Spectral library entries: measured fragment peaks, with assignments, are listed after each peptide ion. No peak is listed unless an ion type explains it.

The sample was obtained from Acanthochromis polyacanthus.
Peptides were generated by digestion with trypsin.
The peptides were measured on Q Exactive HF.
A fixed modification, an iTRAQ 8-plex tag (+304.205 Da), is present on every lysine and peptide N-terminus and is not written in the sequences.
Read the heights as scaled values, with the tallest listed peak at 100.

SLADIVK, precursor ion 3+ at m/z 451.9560
[
305.21|39 (intact tag)
392.24|22 (b1)
477.33|7 (a2)
487.32|8 (b2-H2O)
505.32|22 (b2)
550.38|34 (y2)
576.37|14 (b3)
691.39|100 (b4)
804.48|9 (b5)
]
Confidence: highly likely, 95%

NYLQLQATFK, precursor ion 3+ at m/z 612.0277
[
101.07|34 (immonium Q)
136.08|37 (immonium Y)
242.15|28 (internal LQ)
305.21|23 (intact tag)
419.25|54 (b1)
451.32|87 (y1)
554.32|18 (a2)
582.32|100 (b2)
598.38|34 (y2)
667.41|8 (a3)
695.40|48 (b3)
699.43|26 (y3)
770.47|24 (y4)
823.46|78 (b4)
936.54|15 (b5)
]
Confidence: almost certain, 99%